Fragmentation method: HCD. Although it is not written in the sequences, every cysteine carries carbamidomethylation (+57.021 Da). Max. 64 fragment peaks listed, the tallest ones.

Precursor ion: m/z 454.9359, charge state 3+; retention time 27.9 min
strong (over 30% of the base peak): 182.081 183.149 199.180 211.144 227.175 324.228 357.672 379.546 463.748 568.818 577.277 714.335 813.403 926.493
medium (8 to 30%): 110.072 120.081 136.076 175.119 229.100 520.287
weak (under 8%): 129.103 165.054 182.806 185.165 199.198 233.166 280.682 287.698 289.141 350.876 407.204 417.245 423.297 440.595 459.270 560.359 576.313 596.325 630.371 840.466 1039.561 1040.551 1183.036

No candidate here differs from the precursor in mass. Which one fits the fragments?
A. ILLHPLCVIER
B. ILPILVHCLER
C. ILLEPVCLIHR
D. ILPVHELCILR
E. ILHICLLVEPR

B, which is ILPILVHCLER. In terms of matched b and y ions, the counts are 4 for A, 15 for B, 3 for C, 9 for D and 3 for E.

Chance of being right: 99%
Interpreted peaks: 175.119 y1 | 417.245 y3 | 577.277 y4 | 289.141 y4²⁺ | 714.335 y5 | 357.672 y5²⁺ | 813.403 y6 | 407.204 y6²⁺ | 926.493 y7 | 463.748 y7²⁺ | 1039.561 y8 | 520.287 y8²⁺ | 568.818 y9²⁺ | 379.546 y9³⁺ | 227.175 b2 | 324.228 b3 | 199.180 a2 | 183.149 internal-LP-CO | 211.144 internal-LP | 423.297 internal-PILV | 560.359 internal-PILVH | 110.072 immonium H